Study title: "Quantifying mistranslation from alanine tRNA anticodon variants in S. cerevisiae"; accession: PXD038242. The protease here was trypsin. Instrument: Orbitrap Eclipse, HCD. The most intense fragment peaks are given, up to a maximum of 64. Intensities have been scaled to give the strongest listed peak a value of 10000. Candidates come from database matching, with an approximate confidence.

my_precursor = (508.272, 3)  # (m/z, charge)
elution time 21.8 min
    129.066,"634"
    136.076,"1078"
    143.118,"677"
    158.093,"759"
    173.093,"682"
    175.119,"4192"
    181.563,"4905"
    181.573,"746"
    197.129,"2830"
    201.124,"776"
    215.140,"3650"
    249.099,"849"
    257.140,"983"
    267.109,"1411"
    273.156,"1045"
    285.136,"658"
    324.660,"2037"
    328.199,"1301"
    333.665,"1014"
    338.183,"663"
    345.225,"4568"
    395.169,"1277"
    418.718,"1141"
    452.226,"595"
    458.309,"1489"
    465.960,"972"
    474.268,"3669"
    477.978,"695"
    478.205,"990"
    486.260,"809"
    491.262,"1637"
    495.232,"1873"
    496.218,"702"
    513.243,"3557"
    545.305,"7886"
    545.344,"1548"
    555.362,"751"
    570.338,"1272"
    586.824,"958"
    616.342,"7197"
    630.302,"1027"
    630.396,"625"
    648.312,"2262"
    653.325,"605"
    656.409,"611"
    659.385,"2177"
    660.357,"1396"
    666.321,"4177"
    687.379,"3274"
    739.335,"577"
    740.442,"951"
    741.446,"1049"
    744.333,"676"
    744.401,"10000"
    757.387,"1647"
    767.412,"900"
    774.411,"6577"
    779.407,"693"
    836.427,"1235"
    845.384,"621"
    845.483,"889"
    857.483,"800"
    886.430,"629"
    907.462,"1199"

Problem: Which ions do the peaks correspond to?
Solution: y1 +R at 175.119 | y2 +K[Acetyl] at 345.225 | y3 +E at 474.268 | y4 +A at 545.305 | y4 2+ at 273.156 | y5 +A at 616.342 | y6 +A at 687.379 | y7 +G at 744.401 | y8 +I at 857.483 | b2 +EH at 267.109 | b3 +Q at 395.169 | b4 +T at 496.218 | b5 +K[Acetyl] at 666.321 | b5 2+ at 333.665 | b6 +I at 779.407 | b7 +G at 836.427 | b7 2+ at 418.718 | b8 +A at 907.462 | y1-NH3 at 158.093 | y2-NH3 at 328.199 | b2-H2O at 249.099 | b4-H2O at 478.205 | b5-H2O at 648.312 | b5-H2O 2+ at 324.660 | internal-GA at 129.066 | K(ac) immonium at 143.118

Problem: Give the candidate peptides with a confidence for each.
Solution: EHQTK[Acetyl]IGAAAEK[Acetyl]R
Est. probability: 0.90

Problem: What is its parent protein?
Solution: SAGA complex subunit SGF73 (SGF73, P53165), residues 277 to 289.

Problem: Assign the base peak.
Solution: Peak at m/z 744.401, assigned y7: the last 7 residues (GAAAEKR), charge 1+.

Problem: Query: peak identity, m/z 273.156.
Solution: Ion y4 2+ is the peak at m/z 273.156: the last 4 residues (AEKR), charge 2+.

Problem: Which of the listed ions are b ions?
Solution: b2, b3, b4, b5, b6, b7 and b8.